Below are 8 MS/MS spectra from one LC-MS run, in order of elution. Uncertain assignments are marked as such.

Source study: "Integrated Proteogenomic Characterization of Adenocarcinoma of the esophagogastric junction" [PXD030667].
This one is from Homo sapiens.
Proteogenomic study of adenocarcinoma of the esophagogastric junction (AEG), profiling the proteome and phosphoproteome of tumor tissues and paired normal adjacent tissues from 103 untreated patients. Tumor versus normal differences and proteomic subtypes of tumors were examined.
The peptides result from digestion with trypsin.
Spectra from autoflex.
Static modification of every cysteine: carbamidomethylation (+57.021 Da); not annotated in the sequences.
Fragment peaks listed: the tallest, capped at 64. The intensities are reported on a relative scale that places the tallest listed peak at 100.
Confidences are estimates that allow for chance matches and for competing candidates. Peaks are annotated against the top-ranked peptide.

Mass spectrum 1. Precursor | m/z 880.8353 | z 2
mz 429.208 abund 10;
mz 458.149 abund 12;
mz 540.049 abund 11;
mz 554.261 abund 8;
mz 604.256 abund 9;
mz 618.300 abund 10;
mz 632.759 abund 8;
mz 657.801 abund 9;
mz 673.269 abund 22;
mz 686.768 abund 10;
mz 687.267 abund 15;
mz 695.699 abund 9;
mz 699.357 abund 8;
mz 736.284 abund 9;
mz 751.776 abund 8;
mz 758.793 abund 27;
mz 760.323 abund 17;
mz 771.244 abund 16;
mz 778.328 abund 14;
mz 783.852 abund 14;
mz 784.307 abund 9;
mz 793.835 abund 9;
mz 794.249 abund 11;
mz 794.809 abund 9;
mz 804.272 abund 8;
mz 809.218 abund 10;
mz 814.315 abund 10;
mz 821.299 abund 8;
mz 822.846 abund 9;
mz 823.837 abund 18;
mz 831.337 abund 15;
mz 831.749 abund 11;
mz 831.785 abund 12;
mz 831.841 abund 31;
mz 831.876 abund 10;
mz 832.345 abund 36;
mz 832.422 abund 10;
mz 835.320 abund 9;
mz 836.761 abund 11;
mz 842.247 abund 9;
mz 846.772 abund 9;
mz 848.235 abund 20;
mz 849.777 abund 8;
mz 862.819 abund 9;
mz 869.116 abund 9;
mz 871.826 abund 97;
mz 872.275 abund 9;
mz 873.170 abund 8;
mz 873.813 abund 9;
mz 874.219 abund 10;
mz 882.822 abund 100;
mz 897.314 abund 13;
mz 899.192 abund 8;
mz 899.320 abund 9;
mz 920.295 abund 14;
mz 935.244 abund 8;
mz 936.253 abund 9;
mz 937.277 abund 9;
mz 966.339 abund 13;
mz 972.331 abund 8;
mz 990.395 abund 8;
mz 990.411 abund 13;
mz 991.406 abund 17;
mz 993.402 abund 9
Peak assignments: prec-H2O^2 (871.826), prec-H3PO4^2 iso1 (832.345), prec-H3PO4^2 (831.841), y13^2 (758.793), b7-H3PO4 (673.269), y6-H2O (760.323), b7 (771.244), y11^2 iso1 (687.267), y6 (778.328), y8 (990.411), b5-H2O (458.149), y5 (618.300), y11^2 (686.768), b6 (604.256)
Best hit: EDGSSKS(+79.97)PDCPVCSR
Est. probability: 0.80
Alternative assignments: EDGSS(+79.97)KSPDCPVCSR (prob. 0.10)
The site of the modification is ambiguous.

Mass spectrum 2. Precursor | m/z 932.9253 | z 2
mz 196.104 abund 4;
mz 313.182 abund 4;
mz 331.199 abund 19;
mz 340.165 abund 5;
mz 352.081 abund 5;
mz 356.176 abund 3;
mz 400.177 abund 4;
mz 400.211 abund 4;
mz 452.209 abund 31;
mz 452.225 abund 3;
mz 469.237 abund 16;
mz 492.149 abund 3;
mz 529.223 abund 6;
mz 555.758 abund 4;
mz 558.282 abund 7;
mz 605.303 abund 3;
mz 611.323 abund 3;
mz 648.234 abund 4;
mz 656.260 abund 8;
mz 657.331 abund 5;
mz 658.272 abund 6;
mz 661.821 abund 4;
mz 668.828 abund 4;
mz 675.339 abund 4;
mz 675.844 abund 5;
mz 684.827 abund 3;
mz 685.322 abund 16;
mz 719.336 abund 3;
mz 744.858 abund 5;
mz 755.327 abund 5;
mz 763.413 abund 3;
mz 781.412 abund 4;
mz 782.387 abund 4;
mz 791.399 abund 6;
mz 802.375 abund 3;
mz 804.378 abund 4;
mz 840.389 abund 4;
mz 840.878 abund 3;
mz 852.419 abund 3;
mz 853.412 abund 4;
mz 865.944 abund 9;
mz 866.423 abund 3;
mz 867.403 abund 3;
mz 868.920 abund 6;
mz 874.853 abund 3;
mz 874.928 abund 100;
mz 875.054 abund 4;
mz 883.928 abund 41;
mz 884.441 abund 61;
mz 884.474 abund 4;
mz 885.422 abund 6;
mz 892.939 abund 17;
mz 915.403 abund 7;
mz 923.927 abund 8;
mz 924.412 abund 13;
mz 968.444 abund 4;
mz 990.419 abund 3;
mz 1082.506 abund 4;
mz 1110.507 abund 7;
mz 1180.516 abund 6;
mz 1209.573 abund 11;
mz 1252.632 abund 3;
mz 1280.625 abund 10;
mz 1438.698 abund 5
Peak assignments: prec-H3PO4^2 (883.928), y3 (331.199), b7 (685.322), prec-NH3^2 (924.412), b13 (1209.573), b14 (1280.625), prec-H2O^2 (923.927), y6 (656.260), y6-H3PO4 (558.282), b12 (1110.507), y12 (1180.516), b6 (529.223), y7 (755.327), a7 (657.331), y3-H2O (313.182), b8 (782.387), y4-H3PO4 (400.211), b10 (968.444), y13^2 (668.828), b5 (400.177), b12^2 (555.758), y16^2 (804.378), b13^2 (605.303)
Best hit: GEAAAERPGEAAVASS(+79.97)PSK
Est. probability: 0.95
PTMs: phosphorylation on S16
Share of listed intensity explained: 34%
Bonds covered: 10 of 18
Order taken from the database: G1-A3, G9-E10, S15-S16, P17-K19

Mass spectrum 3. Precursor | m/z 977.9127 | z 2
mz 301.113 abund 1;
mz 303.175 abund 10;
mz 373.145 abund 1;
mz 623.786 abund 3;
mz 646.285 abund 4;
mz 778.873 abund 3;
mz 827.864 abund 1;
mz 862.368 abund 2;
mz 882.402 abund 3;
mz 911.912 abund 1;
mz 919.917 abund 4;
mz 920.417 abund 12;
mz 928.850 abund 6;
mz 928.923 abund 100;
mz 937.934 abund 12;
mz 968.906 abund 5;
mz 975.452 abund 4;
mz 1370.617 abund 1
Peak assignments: prec-H3PO4^2 (928.923), y2 (303.175), prec-H2O^2 (968.906), y5 (646.285), y8 (975.452), b9-H3PO4 (882.402), y10^2 (623.786), y14-H3PO4^2 (778.873), y7 (862.368), b3 (301.113), y14^2 (827.864)
Best hit: GNEAVAS(+79.97)RDLSENNDQR
Est. probability: 0.90
PTMs: phosphorylation on S7
Share of listed intensity explained: 79%
Bonds covered: 6 of 16
Order taken from the database: G1-E3, A4-S7, R8-D9, S11-E12, N13-D15, Q16-R17

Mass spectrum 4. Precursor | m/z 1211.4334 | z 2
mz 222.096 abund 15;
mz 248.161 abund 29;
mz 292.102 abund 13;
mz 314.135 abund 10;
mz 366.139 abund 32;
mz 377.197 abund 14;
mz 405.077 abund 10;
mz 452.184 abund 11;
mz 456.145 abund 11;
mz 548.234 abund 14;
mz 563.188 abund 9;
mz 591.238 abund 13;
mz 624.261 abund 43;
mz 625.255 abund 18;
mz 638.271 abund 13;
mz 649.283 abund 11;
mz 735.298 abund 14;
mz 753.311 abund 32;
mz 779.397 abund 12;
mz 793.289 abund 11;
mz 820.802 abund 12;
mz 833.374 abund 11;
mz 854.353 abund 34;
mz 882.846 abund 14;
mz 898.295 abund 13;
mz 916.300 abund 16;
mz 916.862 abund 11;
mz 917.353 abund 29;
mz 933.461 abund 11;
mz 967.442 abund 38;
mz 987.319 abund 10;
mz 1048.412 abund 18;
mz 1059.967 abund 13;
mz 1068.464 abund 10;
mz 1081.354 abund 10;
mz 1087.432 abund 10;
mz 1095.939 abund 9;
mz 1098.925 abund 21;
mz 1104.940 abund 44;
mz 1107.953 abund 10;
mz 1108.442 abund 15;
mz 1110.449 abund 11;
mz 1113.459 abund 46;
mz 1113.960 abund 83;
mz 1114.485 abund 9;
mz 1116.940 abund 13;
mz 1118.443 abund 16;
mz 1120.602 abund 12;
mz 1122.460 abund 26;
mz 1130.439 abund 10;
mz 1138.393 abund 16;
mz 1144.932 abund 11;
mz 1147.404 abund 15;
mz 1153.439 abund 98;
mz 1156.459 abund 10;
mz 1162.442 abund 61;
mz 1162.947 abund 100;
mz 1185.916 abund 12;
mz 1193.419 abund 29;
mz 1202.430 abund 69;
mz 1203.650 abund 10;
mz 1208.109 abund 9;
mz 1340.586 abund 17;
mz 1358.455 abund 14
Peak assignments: prec-H3PO4^2 iso1 (1162.947), prec-H2O^2 (1202.430), prec-H3PO4^2 (1162.442), y5 (624.261), y8 (967.442), y7 (854.353), y6 (753.311), y2 (248.161), b18^2 (1138.393), b7 (916.300), y6-H2O (735.298), y3 (377.197), b7-H2O (898.295), y14-H3PO4^2 (833.374), y15-H3PO4^2 (916.862), b3-H2O (314.135)
Best hit: ETTCS(+79.97)KES(+79.97)NEELTESCETK
Est. probability: 0.90
PTMs: phosphorylation on S5 and phosphorylation on S8
Share of listed intensity explained: 37%
Bonds covered: 8 of 18
Order taken from the database: E1-E7, S8-E11, S15-C16

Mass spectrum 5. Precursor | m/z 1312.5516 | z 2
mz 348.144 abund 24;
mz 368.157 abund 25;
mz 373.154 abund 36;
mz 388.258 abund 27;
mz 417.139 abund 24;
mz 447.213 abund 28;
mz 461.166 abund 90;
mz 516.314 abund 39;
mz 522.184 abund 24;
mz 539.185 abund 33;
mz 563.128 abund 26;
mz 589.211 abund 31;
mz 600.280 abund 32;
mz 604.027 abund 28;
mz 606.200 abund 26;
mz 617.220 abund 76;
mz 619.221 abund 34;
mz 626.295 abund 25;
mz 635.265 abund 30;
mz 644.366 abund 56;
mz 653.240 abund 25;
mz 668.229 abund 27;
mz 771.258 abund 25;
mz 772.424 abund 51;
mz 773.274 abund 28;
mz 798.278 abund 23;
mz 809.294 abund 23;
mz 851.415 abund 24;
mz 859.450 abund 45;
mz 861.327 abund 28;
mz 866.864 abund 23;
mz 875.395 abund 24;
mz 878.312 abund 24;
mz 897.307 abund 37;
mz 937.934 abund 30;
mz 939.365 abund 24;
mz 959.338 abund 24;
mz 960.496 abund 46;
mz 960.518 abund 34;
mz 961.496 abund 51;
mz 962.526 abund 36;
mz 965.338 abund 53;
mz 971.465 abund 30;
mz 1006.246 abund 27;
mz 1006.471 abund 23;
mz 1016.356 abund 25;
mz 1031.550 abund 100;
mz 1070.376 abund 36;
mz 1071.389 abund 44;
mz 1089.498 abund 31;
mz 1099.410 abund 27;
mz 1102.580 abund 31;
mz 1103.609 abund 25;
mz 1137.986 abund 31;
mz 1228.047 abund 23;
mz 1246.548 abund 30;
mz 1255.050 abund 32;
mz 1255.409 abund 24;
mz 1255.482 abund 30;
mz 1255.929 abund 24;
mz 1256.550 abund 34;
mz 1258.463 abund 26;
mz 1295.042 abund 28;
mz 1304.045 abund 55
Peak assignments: y9 (1031.550), b4 (461.166), b6-H2O (617.220), y5 (644.366), prec-NH3^2 (1304.045), b10-H2O (965.338), y6 (772.424), y7 (859.450), b11 iso1 (1071.389), y4 (516.314), b11 (1070.376), y8 (960.518), y10 (1102.580), y22-H2O^2 (1137.986), y3 (388.258), b9-H2O (878.312), b8 (809.294)
Best hit: MAEESSSSSSSSS(+79.97)PTAATSQQQQLK
Est. probability: 0.45
Alternative assignments: MAEESSSSSSSS(+79.97)SPTAATSQQQQLK (prob. 0.15); MAEESSSSSSS(+79.97)SSPTAATSQQQQLK (prob. 0.05); MAEESSSSS(+79.97)SSSSPTAATSQQQQLK (prob. 0.05)
The site of the modification is ambiguous.

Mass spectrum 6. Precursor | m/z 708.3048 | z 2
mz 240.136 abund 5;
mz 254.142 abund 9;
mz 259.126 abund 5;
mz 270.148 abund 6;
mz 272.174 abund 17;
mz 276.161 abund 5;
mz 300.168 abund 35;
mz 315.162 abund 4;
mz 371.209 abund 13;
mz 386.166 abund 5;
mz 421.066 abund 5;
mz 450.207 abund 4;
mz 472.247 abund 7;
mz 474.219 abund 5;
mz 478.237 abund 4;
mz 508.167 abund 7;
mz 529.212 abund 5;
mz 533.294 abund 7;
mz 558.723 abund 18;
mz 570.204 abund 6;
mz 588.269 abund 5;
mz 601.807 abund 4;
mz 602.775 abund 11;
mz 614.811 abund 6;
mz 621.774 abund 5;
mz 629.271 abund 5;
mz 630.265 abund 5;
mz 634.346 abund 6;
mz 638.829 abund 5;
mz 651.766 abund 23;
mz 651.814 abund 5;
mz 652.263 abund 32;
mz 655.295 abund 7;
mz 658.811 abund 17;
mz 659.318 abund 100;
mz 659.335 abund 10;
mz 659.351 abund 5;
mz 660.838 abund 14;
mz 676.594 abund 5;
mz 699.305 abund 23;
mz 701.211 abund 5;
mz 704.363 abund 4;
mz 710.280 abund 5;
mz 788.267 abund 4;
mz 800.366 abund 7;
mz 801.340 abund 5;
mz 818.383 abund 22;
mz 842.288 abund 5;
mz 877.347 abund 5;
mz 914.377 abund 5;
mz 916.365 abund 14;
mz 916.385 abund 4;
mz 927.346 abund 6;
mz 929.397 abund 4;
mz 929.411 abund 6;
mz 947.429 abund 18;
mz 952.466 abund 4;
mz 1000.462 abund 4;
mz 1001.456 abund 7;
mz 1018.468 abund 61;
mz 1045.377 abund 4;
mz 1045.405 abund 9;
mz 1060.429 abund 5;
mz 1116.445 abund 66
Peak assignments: prec-H3PO4^2 (659.318), y9 (1116.445), y9-H3PO4 (1018.468), b2 (300.168), y10^2 iso1 (652.263), y10^2 (651.766), prec-H2O^2 (699.305), y7-H3PO4 (818.383), y9^2 (558.723), y8-H3PO4 (947.429), a2 (272.174), y7 (916.365), b3 (371.209), y10-H3PO4^2 (602.775), y8 (1045.405), y4 (533.294), y5 (634.346), b8-H3PO4 (914.377), y6 (801.340), y8-H3PO4^2 (474.219), y2 (276.161), y2-NH3 (259.126)
Best hit: LWAEDS(+79.97)TEKEK
Est. probability: 0.85
Alternative assignments: LWAEDST(+79.97)EKEK (prob. 0.10)
The site of the modification is ambiguous.
PTMs: phosphorylation on S6
Share of listed intensity explained: 67%
Bonds covered: 8 of 10
Order taken from the database: E8-K9, E10-K11

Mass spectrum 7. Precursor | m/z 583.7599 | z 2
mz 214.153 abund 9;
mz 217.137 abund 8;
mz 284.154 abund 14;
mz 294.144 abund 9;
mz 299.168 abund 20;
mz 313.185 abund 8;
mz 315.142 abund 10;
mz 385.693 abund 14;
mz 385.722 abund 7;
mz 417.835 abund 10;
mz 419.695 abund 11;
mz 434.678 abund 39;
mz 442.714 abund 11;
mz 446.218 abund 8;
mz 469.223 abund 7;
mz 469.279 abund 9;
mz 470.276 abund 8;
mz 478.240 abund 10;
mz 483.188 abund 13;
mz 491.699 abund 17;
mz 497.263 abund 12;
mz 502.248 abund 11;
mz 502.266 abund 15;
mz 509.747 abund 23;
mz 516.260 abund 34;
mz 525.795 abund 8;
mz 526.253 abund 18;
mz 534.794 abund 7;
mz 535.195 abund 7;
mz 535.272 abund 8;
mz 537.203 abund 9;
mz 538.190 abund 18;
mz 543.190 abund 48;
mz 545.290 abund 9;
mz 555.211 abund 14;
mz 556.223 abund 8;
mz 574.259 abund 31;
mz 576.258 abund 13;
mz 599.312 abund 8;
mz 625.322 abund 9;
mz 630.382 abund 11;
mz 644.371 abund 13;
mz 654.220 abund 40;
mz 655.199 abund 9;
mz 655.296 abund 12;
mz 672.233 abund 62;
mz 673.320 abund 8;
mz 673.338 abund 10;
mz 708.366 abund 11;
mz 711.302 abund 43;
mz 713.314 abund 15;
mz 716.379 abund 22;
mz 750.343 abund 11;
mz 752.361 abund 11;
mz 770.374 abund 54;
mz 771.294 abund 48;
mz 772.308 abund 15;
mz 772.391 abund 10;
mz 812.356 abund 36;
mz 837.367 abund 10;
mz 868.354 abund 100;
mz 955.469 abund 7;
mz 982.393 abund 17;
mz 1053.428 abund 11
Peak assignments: y8 (868.354), y6 (672.233), y8-H3PO4 (770.374), y7 (771.294), y5 (543.190), y6-H2O (654.220), y8^2 (434.678), y6-H3PO4 (574.259), b3 (299.168), y9^2 (491.699), y9 (982.393), y8-H3PO4^2 (385.693), y9-NH3^2 (483.188), y9-H3PO4^2 (442.714), y10 (1053.428), y6-NH3 (655.199), y7-H3PO4 (673.320), y10-H3PO4 (955.469)
Best hit: IANPVEGSS(+79.97)GR
Est. probability: 0.50
Alternative assignments: IANPVEGS(+79.97)SGR (prob. 0.45)
The site of the modification is ambiguous.

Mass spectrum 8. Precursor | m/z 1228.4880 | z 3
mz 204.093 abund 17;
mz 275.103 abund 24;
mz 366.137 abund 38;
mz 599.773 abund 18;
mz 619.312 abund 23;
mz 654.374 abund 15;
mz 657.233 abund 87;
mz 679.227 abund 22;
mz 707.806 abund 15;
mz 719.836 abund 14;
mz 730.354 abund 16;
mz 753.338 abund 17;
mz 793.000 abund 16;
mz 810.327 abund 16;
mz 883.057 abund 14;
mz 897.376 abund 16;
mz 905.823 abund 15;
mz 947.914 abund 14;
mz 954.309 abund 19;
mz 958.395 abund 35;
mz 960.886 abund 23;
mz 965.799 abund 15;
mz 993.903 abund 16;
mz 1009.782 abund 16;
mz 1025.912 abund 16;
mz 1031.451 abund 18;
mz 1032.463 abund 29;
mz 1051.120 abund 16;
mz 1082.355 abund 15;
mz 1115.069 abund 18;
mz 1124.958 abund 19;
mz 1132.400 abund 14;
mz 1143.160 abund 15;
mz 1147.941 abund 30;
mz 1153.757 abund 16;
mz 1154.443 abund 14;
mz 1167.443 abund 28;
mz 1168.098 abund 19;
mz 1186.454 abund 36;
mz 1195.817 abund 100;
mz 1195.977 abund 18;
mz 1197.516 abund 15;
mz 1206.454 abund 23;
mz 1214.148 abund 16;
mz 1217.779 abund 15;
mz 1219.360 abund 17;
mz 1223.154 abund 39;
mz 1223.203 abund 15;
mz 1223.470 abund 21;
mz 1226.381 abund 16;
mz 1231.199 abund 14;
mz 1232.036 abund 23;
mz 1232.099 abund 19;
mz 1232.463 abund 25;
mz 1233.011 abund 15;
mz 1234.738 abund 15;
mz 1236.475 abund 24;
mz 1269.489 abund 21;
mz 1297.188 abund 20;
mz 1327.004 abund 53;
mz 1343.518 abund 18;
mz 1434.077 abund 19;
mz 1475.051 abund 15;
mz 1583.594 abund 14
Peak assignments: prec-H3PO4^3 (1195.817), b22^2 (1327.004), y21-H3PO4^2 (1232.463), b11^2 (619.312), b16^2 (960.886), b21^2 (1269.489), b20-H2O^2 (1195.977), y9 (1031.451), y6 (730.354)
Best hit: KGPPTQELDRDS(+79.97)EEEEEEDDEDGEDEEEVPK
Est. probability: 0.45
Alternative assignments: KGPPT(+79.97)QELDRDSEEEEEEDDEDGEDEEEVPK (prob. 0.15)
The site of the modification is ambiguous.